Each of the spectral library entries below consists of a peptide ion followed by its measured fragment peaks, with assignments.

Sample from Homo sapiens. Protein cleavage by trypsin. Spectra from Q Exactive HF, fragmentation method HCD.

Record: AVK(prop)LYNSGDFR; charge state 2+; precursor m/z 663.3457
110.072 4
129.103 5
140.108 100
143.119 19 a2
157.134 16
171.113 8 b2
173.093 4
175.120 13 y1
188.140 5
256.167 3
270.219 19 internal K(prop)L-CO
284.199 4 internal VK(prop)
298.214 11 internal K(prop)L
303.264 4
312.193 6
313.189 7
322.189 45 y2
355.201 3
355.236 48 b3
412.219 10
425.277 3
440.291 3
461.278 6 internal K(prop)LY
468.321 4 b4
494.239 3 y4
544.322 7
578.297 4 y9^2
581.267 9 y5
667.432 5
678.297 4
695.312 23 y6
785.468 13
786.462 4
841.356 5 y7-NH3
858.377 70 y7
954.437 4 y8-NH3
955.585 10
971.463 58 y8
1054.561 3
1155.580 20 y9
Estimated probability: 0.90

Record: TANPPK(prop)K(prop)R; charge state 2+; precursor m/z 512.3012
74.061 28 a1
81.939 3
84.082 15
86.097 16
87.056 43 imm(N)
101.071 4
115.087 5
125.071 3
129.103 6
130.097 15
140.107 16
145.097 34 a2
157.134 4
173.093 37 b2
175.120 10 y1
184.109 7 internal NP-CO
186.088 5 internal AN
212.105 4 internal NP
216.941 6
244.164 3
282.182 3 internal PK(prop)
287.136 9 b3
303.244 10
320.711 21 y4^2
359.241 4 y2
369.237 100 y5^2
396.740 5
397.305 26
409.233 30
426.261 6 y6^2
490.264 3
543.366 3 y3
623.399 3
640.415 47 y4
695.897 3
720.443 4 y5-NH3
737.468 93 y5
851.511 16 y6
933.510 11
934.531 4
Estimated probability: 0.90